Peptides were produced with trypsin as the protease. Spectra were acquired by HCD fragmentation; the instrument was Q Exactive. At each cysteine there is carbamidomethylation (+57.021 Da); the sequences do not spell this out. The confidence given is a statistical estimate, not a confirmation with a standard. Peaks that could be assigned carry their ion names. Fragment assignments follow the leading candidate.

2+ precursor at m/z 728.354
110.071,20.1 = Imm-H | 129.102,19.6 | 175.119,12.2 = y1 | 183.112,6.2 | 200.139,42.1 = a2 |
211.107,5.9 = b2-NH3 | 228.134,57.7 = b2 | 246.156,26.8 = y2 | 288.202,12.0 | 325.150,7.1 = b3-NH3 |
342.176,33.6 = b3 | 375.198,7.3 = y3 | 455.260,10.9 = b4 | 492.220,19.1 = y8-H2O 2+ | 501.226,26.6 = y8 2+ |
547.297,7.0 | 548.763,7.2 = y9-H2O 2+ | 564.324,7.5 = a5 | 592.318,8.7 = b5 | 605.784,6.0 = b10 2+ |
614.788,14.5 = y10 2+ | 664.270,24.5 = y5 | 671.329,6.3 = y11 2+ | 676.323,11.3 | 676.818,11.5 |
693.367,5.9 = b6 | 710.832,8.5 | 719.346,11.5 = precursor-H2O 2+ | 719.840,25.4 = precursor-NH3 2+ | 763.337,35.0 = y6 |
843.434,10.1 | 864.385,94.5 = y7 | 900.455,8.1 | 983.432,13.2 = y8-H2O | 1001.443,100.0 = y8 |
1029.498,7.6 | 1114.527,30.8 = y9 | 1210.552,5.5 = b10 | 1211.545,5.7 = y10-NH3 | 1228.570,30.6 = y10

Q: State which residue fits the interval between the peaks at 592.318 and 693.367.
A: A residue mass of 101.048, that of threonine (T), matches the observed gap of 101.049.

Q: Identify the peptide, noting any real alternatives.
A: NLNLHTVCEEAR (confidence 99%)